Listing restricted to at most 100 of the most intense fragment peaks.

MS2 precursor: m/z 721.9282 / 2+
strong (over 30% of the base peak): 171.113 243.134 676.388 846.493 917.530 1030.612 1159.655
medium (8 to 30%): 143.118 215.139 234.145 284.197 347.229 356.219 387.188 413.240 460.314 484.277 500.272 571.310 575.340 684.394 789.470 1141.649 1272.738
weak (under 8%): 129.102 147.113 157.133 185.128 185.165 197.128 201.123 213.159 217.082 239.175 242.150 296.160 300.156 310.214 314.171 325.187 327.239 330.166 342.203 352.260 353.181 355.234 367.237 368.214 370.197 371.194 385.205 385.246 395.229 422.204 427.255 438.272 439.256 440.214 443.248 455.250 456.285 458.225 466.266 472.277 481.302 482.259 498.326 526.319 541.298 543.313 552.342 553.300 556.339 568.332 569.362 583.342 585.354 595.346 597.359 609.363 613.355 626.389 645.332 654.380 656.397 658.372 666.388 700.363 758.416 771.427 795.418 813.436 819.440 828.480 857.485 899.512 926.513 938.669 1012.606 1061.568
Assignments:
- y1 +K, 147.113
- y2 +S, 234.145
- y3 +L, 347.229
- y4 +I, 460.314
- y5 +D, 575.340
- y6 +T, 676.388
- y7 +I, 789.470
- y8 +G, 846.493
- y9 +A, 917.530
- y10 +L, 1030.612
- y11 +E, 1159.655
- y12 +L, 1272.738
- b2 +AV, 171.113
- b3 +L, 284.197
- b4 +E, 413.240
- b5 +L, 526.319
- b6 +A, 597.359
- b7 +G, 654.380
- y1-H2O, 129.102
- y6-H2O, 658.372
- y8-H2O, 828.480
- y9-H2O, 899.512
- y10-H2O, 1012.606
- y11-H2O, 1141.649
- b4-H2O, 395.229
- a2, 143.118
- a4, 385.246
- a5, 498.326
- a6, 569.362
- a7, 626.389
- internal-LA-CO, 157.133
- internal-LA, 185.128
- internal-VL-CO, 185.165
- internal-IT-H2O, 197.128
- internal-LS, 201.123
- internal-VL, 213.159
- internal-IT, 215.139
- internal-TD, 217.082
- internal-LAG, 242.150
- internal-LE, 243.134
- internal-ELA-H2O, 296.160
- internal-ELA, 314.171
- internal-ITD, 330.166
- internal-VLE, 342.203
- internal-LAGI, 355.234
- internal-LEL, 356.219
- internal-ELAG, 371.194
- internal-GITD, 387.188
- internal-LELA, 427.255
- internal-ITDI, 443.248
Matches:
  AVLELAGITDILSK (prob. 0.99)
Modified residues: none | Formula: C65H115N15O21 | Calculated mass: 1441.8392 Da | Error: +1.8 ppm | Protein's organism: Staphylococcus aureus

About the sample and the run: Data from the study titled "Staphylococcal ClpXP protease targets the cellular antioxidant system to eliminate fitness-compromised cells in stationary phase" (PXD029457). Sample: Staphylococcus aureus. Digested with trypsin. Instrument of acquisition: Orbitrap Fusion Lumos.